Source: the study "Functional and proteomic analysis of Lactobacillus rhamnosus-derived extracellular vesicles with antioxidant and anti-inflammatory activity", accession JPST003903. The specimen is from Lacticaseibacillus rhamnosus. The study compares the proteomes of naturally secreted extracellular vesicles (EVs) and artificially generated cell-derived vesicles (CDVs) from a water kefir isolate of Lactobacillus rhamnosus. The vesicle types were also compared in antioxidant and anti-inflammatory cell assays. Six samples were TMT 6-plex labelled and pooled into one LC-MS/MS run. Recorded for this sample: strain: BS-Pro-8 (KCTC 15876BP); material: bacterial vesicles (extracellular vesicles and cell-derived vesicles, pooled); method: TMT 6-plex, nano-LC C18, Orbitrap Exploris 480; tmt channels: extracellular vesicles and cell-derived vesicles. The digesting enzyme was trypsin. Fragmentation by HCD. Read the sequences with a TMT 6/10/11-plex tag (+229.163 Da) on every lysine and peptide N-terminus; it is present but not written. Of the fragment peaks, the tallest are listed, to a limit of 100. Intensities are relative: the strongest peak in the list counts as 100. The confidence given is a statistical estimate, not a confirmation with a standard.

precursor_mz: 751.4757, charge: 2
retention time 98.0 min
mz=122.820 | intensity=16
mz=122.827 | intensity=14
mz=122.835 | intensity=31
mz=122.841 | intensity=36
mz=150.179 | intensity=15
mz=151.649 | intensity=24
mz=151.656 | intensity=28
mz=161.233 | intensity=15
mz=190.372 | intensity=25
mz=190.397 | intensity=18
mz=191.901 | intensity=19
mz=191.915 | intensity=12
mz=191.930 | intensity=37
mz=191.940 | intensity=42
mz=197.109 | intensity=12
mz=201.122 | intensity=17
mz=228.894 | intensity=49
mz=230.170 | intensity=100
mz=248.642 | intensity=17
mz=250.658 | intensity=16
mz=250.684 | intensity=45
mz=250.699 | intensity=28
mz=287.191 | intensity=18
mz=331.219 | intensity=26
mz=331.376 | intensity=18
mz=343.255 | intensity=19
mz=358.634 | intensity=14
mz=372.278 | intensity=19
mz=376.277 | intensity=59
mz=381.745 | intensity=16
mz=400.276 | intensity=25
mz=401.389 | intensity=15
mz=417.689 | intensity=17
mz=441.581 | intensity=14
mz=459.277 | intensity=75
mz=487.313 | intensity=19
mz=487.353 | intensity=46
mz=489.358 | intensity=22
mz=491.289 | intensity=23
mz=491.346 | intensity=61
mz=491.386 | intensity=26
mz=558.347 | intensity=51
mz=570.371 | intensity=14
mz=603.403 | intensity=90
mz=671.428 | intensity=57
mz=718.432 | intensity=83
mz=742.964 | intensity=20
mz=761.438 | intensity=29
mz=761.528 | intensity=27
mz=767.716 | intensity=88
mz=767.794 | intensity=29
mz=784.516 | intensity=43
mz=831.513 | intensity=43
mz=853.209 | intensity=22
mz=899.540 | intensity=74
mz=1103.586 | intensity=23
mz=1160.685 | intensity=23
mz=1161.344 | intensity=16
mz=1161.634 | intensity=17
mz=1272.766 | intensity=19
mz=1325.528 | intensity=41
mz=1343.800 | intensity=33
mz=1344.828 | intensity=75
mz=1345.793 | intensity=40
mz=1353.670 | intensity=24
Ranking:
* TQVILN(deam)NLK	99%
Modified residues: deamidation on N6; Formula: C62[13C]8H122N14[15N]2O19; Calculated monoisotopic mass: 1500.9281 Da; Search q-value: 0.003; Neutral mass: 1500.937 Da
Fragment annotation:
intact tag	230.170
b1	331.219
y1	376.277
b2	459.277
y2	489.358
b3	558.347
y3	603.403
b4	671.428
y4	718.432
p-NH3²⁺	742.964
b5	784.516
y5	831.513
b6	899.540